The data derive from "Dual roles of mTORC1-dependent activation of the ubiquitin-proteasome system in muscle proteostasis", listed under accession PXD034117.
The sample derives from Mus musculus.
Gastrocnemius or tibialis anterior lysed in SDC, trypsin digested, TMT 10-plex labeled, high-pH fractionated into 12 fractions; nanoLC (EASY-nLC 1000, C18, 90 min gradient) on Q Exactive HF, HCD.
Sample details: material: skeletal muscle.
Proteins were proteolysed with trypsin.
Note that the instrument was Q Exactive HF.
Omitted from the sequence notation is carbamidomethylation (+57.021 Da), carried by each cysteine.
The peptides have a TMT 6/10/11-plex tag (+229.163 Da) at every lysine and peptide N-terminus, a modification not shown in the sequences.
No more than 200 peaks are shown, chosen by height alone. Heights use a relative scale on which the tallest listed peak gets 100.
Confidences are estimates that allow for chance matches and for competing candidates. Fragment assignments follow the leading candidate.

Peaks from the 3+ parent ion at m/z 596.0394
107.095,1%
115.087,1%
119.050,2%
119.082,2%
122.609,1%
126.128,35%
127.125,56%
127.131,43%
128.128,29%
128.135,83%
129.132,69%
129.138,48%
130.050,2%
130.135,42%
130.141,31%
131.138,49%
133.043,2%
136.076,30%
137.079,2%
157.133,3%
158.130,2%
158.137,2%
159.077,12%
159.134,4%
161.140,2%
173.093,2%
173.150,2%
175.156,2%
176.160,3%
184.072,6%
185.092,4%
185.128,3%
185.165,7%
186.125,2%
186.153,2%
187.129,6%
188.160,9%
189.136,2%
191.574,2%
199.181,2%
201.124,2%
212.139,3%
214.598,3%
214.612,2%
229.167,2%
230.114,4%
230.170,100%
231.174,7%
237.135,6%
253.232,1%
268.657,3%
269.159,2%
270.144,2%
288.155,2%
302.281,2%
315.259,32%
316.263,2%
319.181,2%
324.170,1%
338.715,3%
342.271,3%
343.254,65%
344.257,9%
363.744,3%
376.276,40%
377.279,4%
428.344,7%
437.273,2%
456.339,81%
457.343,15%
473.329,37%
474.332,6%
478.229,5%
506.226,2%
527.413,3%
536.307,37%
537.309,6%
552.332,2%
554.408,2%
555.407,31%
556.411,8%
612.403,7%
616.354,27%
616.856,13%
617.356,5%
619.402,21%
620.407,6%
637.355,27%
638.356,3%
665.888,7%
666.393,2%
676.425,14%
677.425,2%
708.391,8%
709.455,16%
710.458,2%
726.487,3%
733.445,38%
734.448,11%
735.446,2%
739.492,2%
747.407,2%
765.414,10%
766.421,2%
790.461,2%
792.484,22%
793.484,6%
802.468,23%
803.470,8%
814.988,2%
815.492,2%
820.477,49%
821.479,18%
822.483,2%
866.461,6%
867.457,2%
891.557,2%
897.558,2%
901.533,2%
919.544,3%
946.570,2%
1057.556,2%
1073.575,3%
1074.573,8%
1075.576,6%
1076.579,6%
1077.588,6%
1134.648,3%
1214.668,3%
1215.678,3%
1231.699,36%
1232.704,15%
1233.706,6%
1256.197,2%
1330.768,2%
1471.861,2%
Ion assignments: 376.276: y1, 473.329: y2, 726.487: y4, 363.744: y4++, 946.570: y6, 1134.648: y8, 1231.699: y9, 616.354: y9++, 1330.768: y10, 665.888: y10++, 343.254: b1, 456.339: b2, 555.407: b3, 739.492: b5, 897.558: b7, 612.403: y3-NH3, 709.455: y4-NH3, 1214.668: y9-NH3, 315.259: a1, 428.344: a2, 527.413: a3, 159.077: internal TG, 185.092: internal PS, 506.226: internal PSTGY, 136.076: imm(Y), 230.170: tag ion, 126.128: reporter ion, 127.125: reporter ion, 127.131: reporter ion, 128.128: reporter ion, 128.135: reporter ion, 129.132: reporter ion, 129.138: reporter ion, 130.135: reporter ion, 130.141: reporter ion, 131.138: reporter ion, 137.079: imm(Y) 13C, 231.174: tag ion 13C, 316.263: a1 13C, 344.257: b1 13C, 377.279: y1 13C, 457.343: b2 13C, 474.332: y2 13C, 556.411: b3 13C, 616.856: y9++ 13C, 617.356: y9++ 13C2, 666.393: y10++ 13C, 710.458: y4-NH3 13C, 1215.678: y9-NH3 13C, 1232.704: y9 13C, 1233.706: y9 13C2
Proposed peptides:
1. ILVPSTGYPRPK (99%)
Modifications: only the fixed ones | Formula: C78[13C]8H142N18[15N]2O20 | Monoisotopic mass: 1785.0918 Da | Error: +2.5 ppm | Cleavages seen: 10 of 11 | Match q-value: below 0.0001
Looks chimeric with: IIYGGSVTGATCK [z=3] - 536.307: y2, 619.402: b3, 637.355: y3, 676.425: b4, 708.391: y4, 733.445: b5, 765.414: y5, 820.477: b6, 866.461: y6, 919.544: b7